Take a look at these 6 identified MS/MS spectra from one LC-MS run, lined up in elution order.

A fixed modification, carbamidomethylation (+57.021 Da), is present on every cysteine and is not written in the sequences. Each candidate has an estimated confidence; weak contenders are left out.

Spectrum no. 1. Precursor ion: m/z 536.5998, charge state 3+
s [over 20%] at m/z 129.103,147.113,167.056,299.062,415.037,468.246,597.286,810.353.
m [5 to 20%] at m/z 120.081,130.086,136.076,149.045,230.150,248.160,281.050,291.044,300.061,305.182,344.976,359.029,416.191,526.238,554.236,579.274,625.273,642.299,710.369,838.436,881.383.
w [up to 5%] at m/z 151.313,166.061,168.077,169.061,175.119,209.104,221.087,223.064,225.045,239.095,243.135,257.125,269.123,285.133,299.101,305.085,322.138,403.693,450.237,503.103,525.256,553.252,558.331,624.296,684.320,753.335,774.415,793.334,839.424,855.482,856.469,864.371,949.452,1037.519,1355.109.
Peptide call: QGTFHAQGAIEYGTK (confident)
PTMs: none; Share of listed intensity explained: 52%; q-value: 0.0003
What each peak is: 120.08 -> imm. F, 129.10 -> y1-H2O, 130.09 -> y1-NH3, 136.08 -> imm. Y, 147.11 -> y1, 168.08 -> b2-H2O, 169.06 -> b2-NH3, 209.10 -> int(HA), 230.15 -> y2-H2O, 243.14 -> int(IE), 248.16 -> y2, 257.13 -> int(AQG), 269.12 -> b3-H2O, 285.13 -> int(FH), 305.18 -> y3, 322.14 -> int(YGT), 416.19 -> b4-H2O, 450.24 -> y4-H2O, 468.25 -> y4, 553.25 -> b5-H2O, 554.24 -> b5-NH3, 579.27 -> y5-H2O, 597.29 -> y5, 625.27 -> b6-NH3, 642.30 -> b6, 710.37 -> y6, 753.34 -> b7-NH3, 810.35 -> b8-NH3, 838.44 -> y8, 881.38 -> b9-NH3, 1037.52 -> y10

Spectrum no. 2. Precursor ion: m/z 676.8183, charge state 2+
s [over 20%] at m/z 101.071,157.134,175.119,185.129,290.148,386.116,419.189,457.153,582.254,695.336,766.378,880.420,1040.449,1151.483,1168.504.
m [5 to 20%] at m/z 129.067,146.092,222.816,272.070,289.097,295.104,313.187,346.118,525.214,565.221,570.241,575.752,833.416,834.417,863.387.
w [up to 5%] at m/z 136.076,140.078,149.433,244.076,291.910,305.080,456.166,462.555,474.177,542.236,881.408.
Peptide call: AIQCNAIYEDR (confident)
PTMs: only the fixed ones; Share of listed intensity explained: 82%; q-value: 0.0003
What each peak is: 101.07 -> imm. Q, 136.08 -> imm. Y, 157.13 -> a2, 175.12 -> y1, 185.13 -> b2, 289.10 -> int(QC), 290.15 -> y2, 313.19 -> b3, 346.12 -> int(CNA), 419.19 -> y3, 474.18 -> int(QCNA), 565.22 -> y4-NH3, 570.24 -> b5-NH3, 575.75 -> y9-H2O++, 582.25 -> y4, 695.34 -> y5, 766.38 -> y6, 863.39 -> y7-NH3, 880.42 -> y7, 1040.45 -> y8, 1151.48 -> y9-NH3, 1168.50 -> y9

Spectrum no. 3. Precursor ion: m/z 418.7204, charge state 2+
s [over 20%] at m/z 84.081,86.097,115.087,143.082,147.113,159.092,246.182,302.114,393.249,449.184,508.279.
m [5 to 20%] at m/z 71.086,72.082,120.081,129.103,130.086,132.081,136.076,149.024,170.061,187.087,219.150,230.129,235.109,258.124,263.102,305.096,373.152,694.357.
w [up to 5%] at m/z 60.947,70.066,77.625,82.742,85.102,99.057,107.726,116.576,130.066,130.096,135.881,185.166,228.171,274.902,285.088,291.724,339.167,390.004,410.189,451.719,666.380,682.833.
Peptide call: AAWDFVK (confident)
PTMs: none; Share of listed intensity explained: 75%; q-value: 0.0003
What each peak is: 72.08 -> imm. V, 84.08 -> imm. K-NH3, 115.09 -> a2, 120.08 -> imm. F, 129.10 -> y1-H2O, 130.09 -> y1-NH3, 143.08 -> b2, 147.11 -> y1, 159.09 -> imm. W, 228.17 -> y2-H2O, 230.13 -> int(AW-CO), 235.11 -> int(DF-CO), 246.18 -> y2, 258.12 -> int(AW), 263.10 -> int(DF), 302.11 -> int(WD), 339.17 -> y5-NH3++, 373.15 -> int(AWD), 393.25 -> y3, 449.18 -> int(WDF), 508.28 -> y4, 694.36 -> y5

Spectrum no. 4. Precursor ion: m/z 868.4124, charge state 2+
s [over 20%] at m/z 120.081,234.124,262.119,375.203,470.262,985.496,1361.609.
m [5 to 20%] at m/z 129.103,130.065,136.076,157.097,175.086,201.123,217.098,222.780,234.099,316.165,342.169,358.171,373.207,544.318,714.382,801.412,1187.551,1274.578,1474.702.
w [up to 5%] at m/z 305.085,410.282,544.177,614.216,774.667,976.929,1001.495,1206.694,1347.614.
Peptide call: NFISSSDPSSPFPPEK (confident)
PTMs: none; Share of listed intensity explained: 81%; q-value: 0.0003
What each peak is: 120.08 -> imm. F, 129.10 -> y1-H2O, 201.12 -> int(IS), 234.12 -> a2, 262.12 -> b2, 358.17 -> b3-NH3, 373.21 -> y3, 375.20 -> b3, 470.26 -> y4, 714.38 -> y6, 801.41 -> y7, 985.50 -> y9, 1187.55 -> y11, 1274.58 -> y12, 1361.61 -> y13, 1474.70 -> y14

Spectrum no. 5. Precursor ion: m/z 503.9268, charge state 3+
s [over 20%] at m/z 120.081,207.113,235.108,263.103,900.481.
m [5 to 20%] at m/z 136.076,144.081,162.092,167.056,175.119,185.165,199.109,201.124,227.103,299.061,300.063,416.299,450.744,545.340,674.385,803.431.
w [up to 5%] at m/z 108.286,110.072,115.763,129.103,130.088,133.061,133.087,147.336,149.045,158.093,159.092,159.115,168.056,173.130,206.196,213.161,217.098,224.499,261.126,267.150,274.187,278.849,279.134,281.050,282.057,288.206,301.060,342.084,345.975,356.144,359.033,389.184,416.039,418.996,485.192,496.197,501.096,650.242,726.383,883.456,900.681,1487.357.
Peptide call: SFFDIPEEEKLR (confident)
PTMs: none; Share of listed intensity explained: 71%; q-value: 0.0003
What each peak is: 120.08 -> imm. F, 158.09 -> y1-NH3, 175.12 -> y1, 199.11 -> int(PE-CO), 207.11 -> a2, 217.10 -> b2-H2O, 227.10 -> int(PE), 235.11 -> b2, 263.10 -> int(FD), 288.21 -> y2, 356.14 -> int(PEE), 416.30 -> y3, 450.74 -> y7++, 485.19 -> int(PEEE), 545.34 -> y4, 674.39 -> y5, 803.43 -> y6, 883.46 -> y7-NH3, 900.48 -> y7

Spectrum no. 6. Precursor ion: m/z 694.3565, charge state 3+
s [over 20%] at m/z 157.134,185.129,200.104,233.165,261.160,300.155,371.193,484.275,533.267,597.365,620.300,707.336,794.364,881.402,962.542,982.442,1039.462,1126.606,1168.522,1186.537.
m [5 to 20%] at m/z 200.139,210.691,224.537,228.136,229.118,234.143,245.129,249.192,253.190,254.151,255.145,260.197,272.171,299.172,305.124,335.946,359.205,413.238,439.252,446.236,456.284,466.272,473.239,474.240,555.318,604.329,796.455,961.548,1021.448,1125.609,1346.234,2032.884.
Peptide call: ALLDALAQVFGTSSSSSSSPR (confident)
PTMs: none; Share of listed intensity explained: 74%; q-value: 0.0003
What each peak is: 157.13 -> a2, 185.13 -> b2, 200.10 -> int(AQ), 200.14 -> int(QV-CO), 228.14 -> int(QV), 229.12 -> int(LD), 255.15 -> y2-NH3, 272.17 -> y2, 299.17 -> int(AQV), 300.16 -> int(LDA), 359.21 -> y3, 371.19 -> int(DALA), 413.24 -> b4, 446.24 -> y4, 456.28 -> a5, 466.27 -> b5-H2O, 484.28 -> b5, 533.27 -> y5, 597.37 -> b6, 620.30 -> y6, 707.34 -> y7, 794.36 -> y8, 796.46 -> b8, 881.40 -> y9, 982.44 -> y10, 1021.45 -> y11-H2O, 1039.46 -> y11, 1168.52 -> y12-H2O, 1186.54 -> y12

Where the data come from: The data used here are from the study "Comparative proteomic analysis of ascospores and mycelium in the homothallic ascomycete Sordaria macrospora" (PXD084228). Origin (species): Sordaria macrospora. Sample details: genotype: wild type; medium: SWG medium. Digestion protease: trypsin. Instrument: Q Exactive HF; fragmentation: HCD.